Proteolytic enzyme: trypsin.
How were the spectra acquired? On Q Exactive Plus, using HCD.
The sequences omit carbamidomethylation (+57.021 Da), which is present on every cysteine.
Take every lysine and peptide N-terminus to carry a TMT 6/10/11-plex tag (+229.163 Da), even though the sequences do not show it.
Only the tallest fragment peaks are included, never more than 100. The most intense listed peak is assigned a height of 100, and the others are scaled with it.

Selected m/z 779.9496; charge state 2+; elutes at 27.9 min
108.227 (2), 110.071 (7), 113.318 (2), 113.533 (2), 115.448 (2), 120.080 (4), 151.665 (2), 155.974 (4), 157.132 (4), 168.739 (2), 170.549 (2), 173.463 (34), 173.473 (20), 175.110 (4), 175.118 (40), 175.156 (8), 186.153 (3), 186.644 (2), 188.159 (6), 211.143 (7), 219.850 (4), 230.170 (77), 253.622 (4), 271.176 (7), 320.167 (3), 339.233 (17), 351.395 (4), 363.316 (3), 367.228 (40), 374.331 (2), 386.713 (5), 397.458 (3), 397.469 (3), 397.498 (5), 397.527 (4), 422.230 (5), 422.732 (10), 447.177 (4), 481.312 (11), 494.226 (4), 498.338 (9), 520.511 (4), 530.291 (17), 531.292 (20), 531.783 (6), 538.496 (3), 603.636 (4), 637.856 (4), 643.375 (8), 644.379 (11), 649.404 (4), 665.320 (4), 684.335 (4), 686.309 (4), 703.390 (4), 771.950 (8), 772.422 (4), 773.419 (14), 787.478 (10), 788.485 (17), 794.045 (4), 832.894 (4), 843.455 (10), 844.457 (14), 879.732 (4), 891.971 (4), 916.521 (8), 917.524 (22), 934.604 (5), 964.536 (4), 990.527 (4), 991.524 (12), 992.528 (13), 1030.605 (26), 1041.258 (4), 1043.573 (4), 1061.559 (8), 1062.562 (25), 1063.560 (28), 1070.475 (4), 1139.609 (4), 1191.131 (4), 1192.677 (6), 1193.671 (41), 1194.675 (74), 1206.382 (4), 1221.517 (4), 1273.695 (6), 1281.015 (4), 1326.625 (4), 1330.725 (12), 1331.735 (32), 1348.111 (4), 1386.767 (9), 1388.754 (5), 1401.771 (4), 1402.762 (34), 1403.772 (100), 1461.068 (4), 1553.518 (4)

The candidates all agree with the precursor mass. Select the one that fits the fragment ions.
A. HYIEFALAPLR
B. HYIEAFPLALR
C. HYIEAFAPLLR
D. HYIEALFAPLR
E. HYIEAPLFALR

C, HYIEAFAPLLR. b and y ions that find a matching peak: 9 for A, 11 for B, 13 for C, 10 for D and 10 for E.

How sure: near certain
Peak identities: Imm-H at 110.071 | Imm-F at 120.080 | y1 at 175.118 | whole tag at 230.170 | y2-NH3 at 271.176 | a1 at 339.233 | b1 at 367.228 | b5(2+) at 422.230 | y4-NH3 at 481.312 | y4 at 498.338 | b2 at 530.291 | b3 at 643.375 | b4 at 772.422 | y7 at 787.478 | b5 at 843.455 | y8 at 916.521 | b6 at 990.527 | b7 at 1061.559 | y10 at 1192.677